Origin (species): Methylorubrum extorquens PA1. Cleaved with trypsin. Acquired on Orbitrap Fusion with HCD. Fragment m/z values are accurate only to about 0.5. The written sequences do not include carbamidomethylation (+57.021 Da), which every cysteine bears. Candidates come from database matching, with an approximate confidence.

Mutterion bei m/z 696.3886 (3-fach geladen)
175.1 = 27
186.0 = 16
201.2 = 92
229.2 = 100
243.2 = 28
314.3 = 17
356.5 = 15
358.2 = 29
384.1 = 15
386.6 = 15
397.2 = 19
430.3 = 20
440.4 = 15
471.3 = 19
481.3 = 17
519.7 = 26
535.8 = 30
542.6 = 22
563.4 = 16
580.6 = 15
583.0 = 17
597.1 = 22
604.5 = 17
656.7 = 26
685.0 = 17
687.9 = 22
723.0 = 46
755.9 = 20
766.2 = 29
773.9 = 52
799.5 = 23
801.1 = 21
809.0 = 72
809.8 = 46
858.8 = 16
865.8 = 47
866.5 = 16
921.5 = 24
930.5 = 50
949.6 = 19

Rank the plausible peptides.
DLELATFQVASIEAKPAKR (near certain, 99%)

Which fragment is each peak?
229.2 (b2); 201.2 (a2); 809.0 (y15^2+ or b15^2+); 930.5 (y17^2+); 865.8 (y16^2+); 723.0 (y13^2+); 535.8 (y10^2+ or b10-18^2+); 358.2 (b3); 175.1 (y1); 799.5 (y7); 471.3 (y4 or b4)